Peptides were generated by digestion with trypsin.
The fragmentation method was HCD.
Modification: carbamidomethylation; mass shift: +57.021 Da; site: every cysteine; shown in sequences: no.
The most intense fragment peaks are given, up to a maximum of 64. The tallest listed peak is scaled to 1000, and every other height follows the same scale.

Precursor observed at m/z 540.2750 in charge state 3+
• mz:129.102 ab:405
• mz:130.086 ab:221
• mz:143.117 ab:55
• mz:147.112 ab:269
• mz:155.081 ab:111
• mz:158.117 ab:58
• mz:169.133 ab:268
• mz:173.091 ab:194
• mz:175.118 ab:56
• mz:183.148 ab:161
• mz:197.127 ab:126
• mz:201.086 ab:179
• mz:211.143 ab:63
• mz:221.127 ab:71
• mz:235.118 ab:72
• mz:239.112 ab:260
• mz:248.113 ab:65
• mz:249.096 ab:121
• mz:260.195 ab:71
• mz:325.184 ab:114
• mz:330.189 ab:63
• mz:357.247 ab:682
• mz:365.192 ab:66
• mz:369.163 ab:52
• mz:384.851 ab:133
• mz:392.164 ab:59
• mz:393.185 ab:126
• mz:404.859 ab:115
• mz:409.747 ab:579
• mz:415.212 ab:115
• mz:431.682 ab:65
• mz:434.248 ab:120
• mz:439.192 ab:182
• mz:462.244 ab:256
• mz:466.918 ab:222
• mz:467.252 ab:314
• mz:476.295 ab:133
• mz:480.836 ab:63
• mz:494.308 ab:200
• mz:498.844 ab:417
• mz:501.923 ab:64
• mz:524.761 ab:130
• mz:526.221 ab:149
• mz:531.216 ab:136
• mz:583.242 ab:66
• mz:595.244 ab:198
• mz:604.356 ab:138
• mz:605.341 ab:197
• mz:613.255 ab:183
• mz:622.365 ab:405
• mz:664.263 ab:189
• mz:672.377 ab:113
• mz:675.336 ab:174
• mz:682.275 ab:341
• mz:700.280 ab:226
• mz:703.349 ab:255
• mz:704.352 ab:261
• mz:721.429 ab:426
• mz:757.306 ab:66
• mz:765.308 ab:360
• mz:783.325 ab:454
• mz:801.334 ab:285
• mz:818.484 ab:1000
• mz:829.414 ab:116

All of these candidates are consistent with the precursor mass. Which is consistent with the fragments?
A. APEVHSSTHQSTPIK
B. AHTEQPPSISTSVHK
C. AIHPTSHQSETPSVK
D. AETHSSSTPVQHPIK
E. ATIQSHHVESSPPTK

D.

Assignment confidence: near certain
Assignments: 147.112 y1; 260.195 y2; 357.247 y3; 494.308 y4; 622.365 y5; 721.429 y6; 818.484 y7; 409.747 y7^2+; 201.086 b2; 439.192 b4; 526.221 b5; 613.255 b6; 700.280 b7; 801.334 b8; 129.102 y1-18; 130.086 y1-17; 476.295 y4-18; 605.341 y5-17; 595.244 b6-18; 682.275 b7-18; 783.325 b8-18; 392.164 b8-18^2+; 173.091 a2; 169.133 int(PV-28); 183.148 int(PI-28); 197.127 int(PV); 211.143 int(PI); 235.118 int(HP); 239.112 int(TH); 325.184 int(PVQ); 365.192 int(VQH); 462.244 int(PVQH); 672.377 int(PVQHPI)